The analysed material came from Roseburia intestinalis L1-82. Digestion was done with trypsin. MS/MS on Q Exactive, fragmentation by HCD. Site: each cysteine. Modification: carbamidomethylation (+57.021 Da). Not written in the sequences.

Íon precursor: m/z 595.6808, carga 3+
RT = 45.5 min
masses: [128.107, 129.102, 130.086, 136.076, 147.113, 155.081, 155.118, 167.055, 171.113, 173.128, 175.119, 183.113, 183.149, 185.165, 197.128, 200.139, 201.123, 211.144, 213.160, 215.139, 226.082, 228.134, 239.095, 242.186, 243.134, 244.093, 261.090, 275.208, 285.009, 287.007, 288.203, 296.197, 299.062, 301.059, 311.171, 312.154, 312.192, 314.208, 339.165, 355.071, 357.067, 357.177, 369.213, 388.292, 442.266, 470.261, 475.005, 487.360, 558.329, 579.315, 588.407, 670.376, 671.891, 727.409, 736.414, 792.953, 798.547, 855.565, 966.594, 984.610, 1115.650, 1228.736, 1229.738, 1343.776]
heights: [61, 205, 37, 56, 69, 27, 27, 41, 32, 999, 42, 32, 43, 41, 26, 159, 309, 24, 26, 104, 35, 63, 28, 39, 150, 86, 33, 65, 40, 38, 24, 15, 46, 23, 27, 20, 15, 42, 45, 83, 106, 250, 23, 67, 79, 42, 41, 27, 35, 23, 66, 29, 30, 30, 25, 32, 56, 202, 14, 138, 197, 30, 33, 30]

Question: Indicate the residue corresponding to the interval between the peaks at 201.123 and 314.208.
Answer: The observed gap, 113.085, agrees with the residue mass of leucine or isoleucine (L/I), 113.084.

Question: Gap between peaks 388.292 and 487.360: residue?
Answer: Here the gap is 99.068, a match for valine (V) with its residue mass of 99.068.

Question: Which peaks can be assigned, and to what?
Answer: y1 +K (147.11), y2 +K (275.21), y3 +L (388.29), y4 +V (487.36), y5 +T (588.41), y7 +PI (798.55), y8 +G (855.57), y9 +E (984.61), y10 +M (1115.65), y10++ (558.33), y11 +I (1228.74), y12++ +N (671.89), y13++ +E (736.41), y14++ +L (792.95), b2 +TV (201.12), b3 +L (314.21), b6 +ENI (670.38), y1-H2O (129.10), y1-NH3 (130.09), y9-H2O (966.59), y13-H2O++ (727.41), b2-H2O (183.11), b3-H2O (296.20), a2 (173.13), internal-GP (155.08), internal-PI-CO (183.15), internal-VL-CO (185.17), internal-IT-H2O (197.13), internal-NI-CO (200.14), internal-PI (211.14), internal-VL (213.16), internal-IT (215.14), internal-EN-H2O (226.08), internal-NI (228.13), internal-LK (242.19), internal-LE (243.13), internal-EN (244.09), internal-ME (261.09), internal-PIT (312.19), internal-LEN-H2O (339.17), internal-LEN (357.18), internal-GPIT (369.21), internal-LENI (470.26), y11 M+1 (1229.74)

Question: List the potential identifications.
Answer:
1. TVLENIMEGPITVLKK [near certain, 99%]

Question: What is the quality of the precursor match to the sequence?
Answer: With a calculated m/z of 595.6779, the error comes to +4.9 ppm.